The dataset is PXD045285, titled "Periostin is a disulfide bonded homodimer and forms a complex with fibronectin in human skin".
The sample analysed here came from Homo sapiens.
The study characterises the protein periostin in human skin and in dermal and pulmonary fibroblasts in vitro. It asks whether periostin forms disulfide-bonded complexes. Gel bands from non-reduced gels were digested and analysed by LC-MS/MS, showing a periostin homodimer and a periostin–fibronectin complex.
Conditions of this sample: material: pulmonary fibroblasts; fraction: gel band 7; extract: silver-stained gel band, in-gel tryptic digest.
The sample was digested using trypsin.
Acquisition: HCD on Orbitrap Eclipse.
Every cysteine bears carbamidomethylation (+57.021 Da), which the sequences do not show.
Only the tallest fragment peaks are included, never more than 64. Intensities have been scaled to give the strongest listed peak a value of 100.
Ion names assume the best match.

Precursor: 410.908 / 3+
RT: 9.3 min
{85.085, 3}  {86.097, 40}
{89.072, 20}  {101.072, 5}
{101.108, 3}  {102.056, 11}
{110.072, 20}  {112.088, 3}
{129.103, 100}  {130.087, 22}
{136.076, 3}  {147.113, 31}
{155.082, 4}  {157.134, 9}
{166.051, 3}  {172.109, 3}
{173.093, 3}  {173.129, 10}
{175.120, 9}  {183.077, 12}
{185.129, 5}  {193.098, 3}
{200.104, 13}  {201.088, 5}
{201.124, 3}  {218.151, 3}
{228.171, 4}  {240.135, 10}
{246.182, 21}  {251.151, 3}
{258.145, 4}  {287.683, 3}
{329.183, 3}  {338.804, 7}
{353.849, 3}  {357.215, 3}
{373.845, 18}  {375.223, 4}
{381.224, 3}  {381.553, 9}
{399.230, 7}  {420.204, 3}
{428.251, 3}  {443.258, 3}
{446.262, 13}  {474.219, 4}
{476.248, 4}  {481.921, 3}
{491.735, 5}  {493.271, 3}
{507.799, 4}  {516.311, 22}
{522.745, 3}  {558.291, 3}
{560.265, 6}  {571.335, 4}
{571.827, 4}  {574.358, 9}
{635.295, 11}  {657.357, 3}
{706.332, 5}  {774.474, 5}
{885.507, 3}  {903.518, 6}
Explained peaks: [(147.11, "y1 +K"), (246.18, "y2 +V"), (375.22, "y3 +E"), (446.26, "y4 +A"), (574.36, "y5 +K"), (287.68, "y5²⁺"), (774.47, "y7 +TV"), (903.52, "y8 +E"), (516.31, "y9²⁺ +K"), (200.10, "b2 +AQ"), (558.29, "b5 +KET"), (657.36, "b6 +V"), (329.18, "b6²⁺"), (493.27, "b9²⁺ +KAE"), (129.10, "y1-H2O"), (130.09, "y1-NH3"), (228.17, "y2-H2O"), (357.22, "y3-H2O"), (428.25, "y4-H2O"), (885.51, "y8-H2O"), (443.26, "y8-H2O²⁺"), (507.80, "y9-NH3²⁺"), (571.34, "y10-H2O²⁺"), (571.83, "y10-NH3²⁺"), (183.08, "b2-NH3"), (172.11, "a2"), (101.07, "Imm-Q"), (101.11, "Imm-K"), (102.06, "Imm-E")]
Match: AQKETVKAEVK, near certain
Formula: C53H95N15O18 | Calculated mass: 1229.6980 Da | Intensity explained: 56% | Cleavages seen: 9 of 10 | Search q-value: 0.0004 | Source protein: Protein 4.1 (EPB41, P11171) | Residues: 587-597 | Protein's organism: Homo sapiens | Neutral mass: 1229.702 Da | Order taken from the database: A1-Q2